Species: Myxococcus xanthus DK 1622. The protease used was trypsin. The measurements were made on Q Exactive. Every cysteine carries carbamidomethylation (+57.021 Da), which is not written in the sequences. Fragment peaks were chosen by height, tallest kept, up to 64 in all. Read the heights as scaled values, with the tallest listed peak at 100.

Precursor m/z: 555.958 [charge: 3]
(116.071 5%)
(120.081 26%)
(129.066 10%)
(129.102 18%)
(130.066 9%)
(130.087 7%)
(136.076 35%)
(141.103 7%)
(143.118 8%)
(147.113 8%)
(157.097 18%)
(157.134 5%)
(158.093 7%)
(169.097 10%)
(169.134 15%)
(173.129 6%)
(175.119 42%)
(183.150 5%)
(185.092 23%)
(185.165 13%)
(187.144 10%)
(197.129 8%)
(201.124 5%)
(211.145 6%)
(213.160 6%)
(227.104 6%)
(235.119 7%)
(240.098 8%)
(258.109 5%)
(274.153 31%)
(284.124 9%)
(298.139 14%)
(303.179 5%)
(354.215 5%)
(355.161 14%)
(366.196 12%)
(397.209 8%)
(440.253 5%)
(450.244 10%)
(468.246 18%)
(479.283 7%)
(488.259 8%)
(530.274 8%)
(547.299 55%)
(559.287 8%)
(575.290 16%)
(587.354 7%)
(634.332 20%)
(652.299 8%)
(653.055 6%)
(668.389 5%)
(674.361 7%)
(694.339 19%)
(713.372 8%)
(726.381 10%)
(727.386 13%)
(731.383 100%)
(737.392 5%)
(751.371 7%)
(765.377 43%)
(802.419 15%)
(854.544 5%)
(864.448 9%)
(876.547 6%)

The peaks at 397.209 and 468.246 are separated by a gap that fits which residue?
Observed 71.037, residue mass 71.037, matched to alanine (A).

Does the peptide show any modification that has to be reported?
None to report.

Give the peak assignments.
* 175.119 = y1
* 450.244 = y4
* 547.299 = y5
* 274.153 = y5^2
* 634.332 = y6
* 731.383 = y7
* 366.196 = y7^2
* 802.419 = y8
* 211.145 = b2
* 397.209 = b4
* 468.246 = b5
* 694.339 = b7
* 765.377 = b8
* 864.448 = b9
* 158.093 = y1-17
* 530.274 = y5-17
* 713.372 = y7-18
* 183.150 = a2
* 440.253 = a5
* 129.066 = internal GA
* 141.103 = internal PA-28
* 157.097 = internal PS-28
* 169.097 = internal PA
* 185.092 = internal PS
* 227.104 = internal PE
* 258.109 = internal ADA
* 284.124 = internal PAD
* 298.139 = internal APE
* 355.161 = internal PADA
* 120.081 = immonium F

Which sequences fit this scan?
LPADAPEAVAPSPGAFR
Reliability: 0.99

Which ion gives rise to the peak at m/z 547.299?
m/z 547.299 is labelled y5, which refers to the last 5 residues (PGAFR), charge 1+.

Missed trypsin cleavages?
The peptide contains none.